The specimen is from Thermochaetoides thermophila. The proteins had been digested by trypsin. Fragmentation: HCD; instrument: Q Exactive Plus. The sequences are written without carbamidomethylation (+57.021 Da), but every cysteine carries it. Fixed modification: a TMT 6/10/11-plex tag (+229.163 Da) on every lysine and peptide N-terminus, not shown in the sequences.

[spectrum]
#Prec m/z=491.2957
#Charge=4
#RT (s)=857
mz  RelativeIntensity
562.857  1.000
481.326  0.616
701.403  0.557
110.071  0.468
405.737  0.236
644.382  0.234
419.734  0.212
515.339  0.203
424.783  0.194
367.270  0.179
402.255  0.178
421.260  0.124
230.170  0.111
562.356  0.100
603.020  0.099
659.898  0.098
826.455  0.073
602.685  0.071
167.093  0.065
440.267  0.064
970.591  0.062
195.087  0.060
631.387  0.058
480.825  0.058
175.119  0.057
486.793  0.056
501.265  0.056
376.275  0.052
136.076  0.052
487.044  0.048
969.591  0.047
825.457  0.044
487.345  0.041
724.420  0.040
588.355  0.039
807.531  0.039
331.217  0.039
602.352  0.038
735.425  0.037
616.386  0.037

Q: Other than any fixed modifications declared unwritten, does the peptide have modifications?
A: No modifications to list.

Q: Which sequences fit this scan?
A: TAIEGHYIDKK (confident, 99%)

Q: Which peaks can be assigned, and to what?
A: 110.07: imm. H, 136.08: imm. Y, 167.09: int(GH-CO), 195.09: int(GH), 230.17: cleaved tag, 331.22: b1, 367.27: y2++, 376.28: y1, 402.26: b2, 419.73: b6++, 421.26: y6+++, 424.78: y3++, 440.27: y7+++, 481.33: y4++, 486.79: prec-H2O++++, 487.04: prec-H2O++++ 13C, 487.35: a3, 501.27: b7++, 515.34: b3, 562.86: y5++, 616.39: a4, 631.39: y6++, 644.38: b4, 659.90: y7++, 701.40: b5, 724.42: y8++

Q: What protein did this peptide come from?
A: 40S ribosomal protein S11-like protein (CTHT_0060290, G0SF00, Chaetomium thermophilum), residues 52 to 62.

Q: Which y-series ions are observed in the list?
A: y1, y2, y3, y4, y5, y6, y7 and y8.

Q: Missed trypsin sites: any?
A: missed=1; after K10.